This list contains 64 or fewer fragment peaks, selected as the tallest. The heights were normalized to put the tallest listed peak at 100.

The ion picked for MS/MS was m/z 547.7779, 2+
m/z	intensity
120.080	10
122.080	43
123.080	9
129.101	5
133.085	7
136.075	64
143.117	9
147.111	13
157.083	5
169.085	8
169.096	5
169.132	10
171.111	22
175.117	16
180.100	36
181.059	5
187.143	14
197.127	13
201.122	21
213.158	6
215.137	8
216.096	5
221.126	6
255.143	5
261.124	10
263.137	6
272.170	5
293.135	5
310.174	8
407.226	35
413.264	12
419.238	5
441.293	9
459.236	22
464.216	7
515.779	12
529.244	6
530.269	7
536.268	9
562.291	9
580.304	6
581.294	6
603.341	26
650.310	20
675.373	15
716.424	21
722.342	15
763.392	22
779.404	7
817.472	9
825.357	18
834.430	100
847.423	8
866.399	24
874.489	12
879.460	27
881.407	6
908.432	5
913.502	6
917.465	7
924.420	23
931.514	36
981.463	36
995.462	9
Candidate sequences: {"IM[+15.9949]AINEPYK": 0.90}
Chemical formula: C49H79N11O15S
Theoretical neutral mass: 1093.5478 Da
Error: -6.0 ppm
Cleavages seen: 8 of 8
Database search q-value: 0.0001
Measured neutral mass: 1093.541 Da
Stretches of unproven order: none
Peak annotations:
120.080	10	?
122.080	43	?
123.080	9	?
129.101	5	y1-H2O
133.085	7	?
136.075	64	Imm-Y
143.117	9	?
147.111	13	y1
157.083	5	?
169.085	8	?
169.096	5	?
169.132	10	?
171.111	22	?
175.117	16	?
180.100	36	?
181.059	5	?
187.143	14	?
197.127	13	b2-CH4SO
201.122	21	?
213.158	6	?
215.137	8	?
216.096	5	?
221.126	6	?
255.143	5	?
261.124	10	b2
263.137	6	?
272.170	5	?
293.135	5	?
310.174	8	y2
407.226	35	y3
413.264	12	?
419.238	5	?
441.293	9	?
459.236	22	?
464.216	7	?
515.779	12	parent-CH4SO^2
529.244	6	?
530.269	7	?
536.268	9	y4
562.291	9	?
580.304	6	?
581.294	6	?
603.341	26	?
650.310	20	y5
675.373	15	?
716.424	21	?
722.342	15	?
763.392	22	y6
779.404	7	?
817.472	9	?
825.357	18	?
834.430	100	y7
847.423	8	?
866.399	24	?
874.489	12	?
879.460	27	?
881.407	6	?
908.432	5	?
913.502	6	?
917.465	7	y8-CH4SO
924.420	23	?
931.514	36	?
981.463	36	y8
995.462	9	?

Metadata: The biological source of the sample is Arabidopsis thaliana. Soluble leaf proteins immunoprecipitated with anti-YFP µMACS beads; TCA precipitation, microwave trypsin digestion, optional Phoenix cleanup; nanoAcquity C18 90-min gradient, Q Exactive DDA top12 HCD; MaxQuant. Sample details: strain: Col-0; extract: anti-YFP co-immunoprecipitate. The digestion used trypsin. Instrument for these spectra: Q Exactive. Fragments with a clear isotope pattern were recalculated as singly charged ions.